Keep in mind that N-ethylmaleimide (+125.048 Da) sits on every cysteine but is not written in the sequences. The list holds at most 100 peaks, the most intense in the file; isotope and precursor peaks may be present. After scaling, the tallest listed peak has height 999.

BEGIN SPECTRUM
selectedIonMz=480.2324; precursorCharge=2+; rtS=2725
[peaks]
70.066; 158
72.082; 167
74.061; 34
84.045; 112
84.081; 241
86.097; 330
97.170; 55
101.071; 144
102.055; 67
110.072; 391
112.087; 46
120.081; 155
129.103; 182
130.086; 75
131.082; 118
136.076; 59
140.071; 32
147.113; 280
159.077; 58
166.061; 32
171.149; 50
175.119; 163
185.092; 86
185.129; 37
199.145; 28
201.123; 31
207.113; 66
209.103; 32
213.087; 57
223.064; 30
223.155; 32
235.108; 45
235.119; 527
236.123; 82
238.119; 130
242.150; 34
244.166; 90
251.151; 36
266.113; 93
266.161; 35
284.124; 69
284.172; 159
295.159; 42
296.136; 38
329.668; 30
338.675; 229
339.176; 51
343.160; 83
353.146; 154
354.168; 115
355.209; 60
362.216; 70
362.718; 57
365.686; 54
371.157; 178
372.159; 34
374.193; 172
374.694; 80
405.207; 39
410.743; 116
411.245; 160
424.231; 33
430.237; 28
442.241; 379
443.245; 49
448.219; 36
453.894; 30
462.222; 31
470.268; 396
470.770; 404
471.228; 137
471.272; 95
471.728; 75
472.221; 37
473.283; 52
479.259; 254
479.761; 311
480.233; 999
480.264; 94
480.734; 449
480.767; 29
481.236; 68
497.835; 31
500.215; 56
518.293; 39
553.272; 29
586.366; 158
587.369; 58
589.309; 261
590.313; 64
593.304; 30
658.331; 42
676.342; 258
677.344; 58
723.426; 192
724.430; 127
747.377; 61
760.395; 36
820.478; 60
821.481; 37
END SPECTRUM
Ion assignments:
* 74.061 = immonium T
* 84.045 = a1
* 84.081 = immonium K-NH3
* 101.071 = immonium Q
* 110.072 = immonium H
* 120.081 = immonium F
* 129.103 = y1-H2O
* 130.086 = y1-NH3
* 147.113 = y1
* 185.092 = a2
* 213.087 = b2
* 266.113 = b3-H2O
* 266.161 = y2-H2O
* 284.124 = b3
* 284.172 = y2
* 295.159 = y5++
* 296.136 = internal SAH
* 329.668 = y6-H2O++
* 338.675 = y6++
* 339.176 = y6++ isotope
* 343.160 = a4
* 353.146 = b4-H2O
* 355.209 = y3
* 371.157 = b4
* 372.159 = b4 isotope
* 374.193 = y7++
* 374.694 = y7++ isotope
* 424.231 = y4-H2O
* 442.241 = y4
* 443.245 = y4 isotope
* 471.228 = precursor-H2O++
* 471.728 = precursor-H2O++ isotope
* 480.233 = precursor++
* 480.734 = precursor++ isotope
* 481.236 = precursor++ 2nd isotope
* 500.215 = b5-H2O
* 589.309 = y5
* 590.313 = y5 isotope
* 658.331 = y6-H2O
* 676.342 = y6
* 677.344 = y6 isotope
* 747.377 = y7
Candidate sequences:
1. [-17.0265]-QTASFSAHK | high
Modifications: cyclisation to pyroglutamate on the N-terminus | Monoisotopic mass: 958.4508 Da | Bonds covered: 7 of 8 | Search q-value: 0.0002 | Neutral mass: 958.450 Da

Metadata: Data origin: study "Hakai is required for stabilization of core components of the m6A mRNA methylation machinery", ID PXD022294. In terms of species, the sample is from Drosophila melanogaster. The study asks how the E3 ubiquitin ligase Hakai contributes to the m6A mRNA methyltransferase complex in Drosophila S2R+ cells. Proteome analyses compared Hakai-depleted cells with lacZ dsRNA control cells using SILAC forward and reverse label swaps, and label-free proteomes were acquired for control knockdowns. Digestion enzyme: trypsin. Run on Q Exactive Plus, fragmented with HCD.